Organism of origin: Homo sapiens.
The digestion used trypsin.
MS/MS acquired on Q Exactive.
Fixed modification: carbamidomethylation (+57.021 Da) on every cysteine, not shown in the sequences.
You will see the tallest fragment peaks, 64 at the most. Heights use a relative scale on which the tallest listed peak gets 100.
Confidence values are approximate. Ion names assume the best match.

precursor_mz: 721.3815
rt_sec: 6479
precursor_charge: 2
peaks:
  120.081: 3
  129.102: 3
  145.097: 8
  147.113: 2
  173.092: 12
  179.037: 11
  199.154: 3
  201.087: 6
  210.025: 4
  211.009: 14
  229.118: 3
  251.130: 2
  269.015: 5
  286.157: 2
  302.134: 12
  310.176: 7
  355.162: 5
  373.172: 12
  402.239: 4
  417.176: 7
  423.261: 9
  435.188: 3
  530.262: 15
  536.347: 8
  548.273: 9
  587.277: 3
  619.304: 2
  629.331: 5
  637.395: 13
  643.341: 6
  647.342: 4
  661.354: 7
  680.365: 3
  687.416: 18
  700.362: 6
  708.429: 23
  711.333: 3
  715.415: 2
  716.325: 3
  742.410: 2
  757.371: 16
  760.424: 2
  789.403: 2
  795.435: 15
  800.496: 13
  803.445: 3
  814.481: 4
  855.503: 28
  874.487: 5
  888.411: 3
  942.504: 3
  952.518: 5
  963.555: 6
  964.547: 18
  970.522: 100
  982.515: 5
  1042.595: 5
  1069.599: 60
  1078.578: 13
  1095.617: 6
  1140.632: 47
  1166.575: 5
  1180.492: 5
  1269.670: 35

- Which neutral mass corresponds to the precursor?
  The calculation (m/z − 1.00728) × 2 returns 1440.748 Da.

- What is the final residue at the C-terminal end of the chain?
  Lysine, written K.

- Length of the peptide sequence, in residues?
  Number of residues: 13.

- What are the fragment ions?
  m/z 147.113: y1
m/z 310.176: y2
m/z 423.261: y3
m/z 536.347: y4
m/z 637.395: y5
m/z 708.429: y6
m/z 855.503: y7
m/z 970.522: y8
m/z 1069.599: y9
m/z 1140.632: y10
m/z 1269.670: y11
m/z 173.092: b2
m/z 302.134: b3
m/z 373.172: b4
m/z 587.277: b6
m/z 129.102: y1-H2O
m/z 952.518: y8-H2O
m/z 355.162: b4-H2O
m/z 716.325: b7-H2O
m/z 888.411: b9-H2O
m/z 145.097: a2
m/z 201.087: int AE
m/z 435.188: int N[Deamidated]FAT
m/z 120.081: imm. F

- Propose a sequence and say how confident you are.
  TAEAVN[Deamidated]FATLLYK 99%

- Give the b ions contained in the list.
  b2, b3, b4 and b6.

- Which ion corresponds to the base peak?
  Ion y8 is the peak at m/z 970.522: the last 8 residues (NFATLLYK), charge 1+.

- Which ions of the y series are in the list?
  y1, y2, y3, y4, y5, y6, y7, y8, y9, y10 and y11.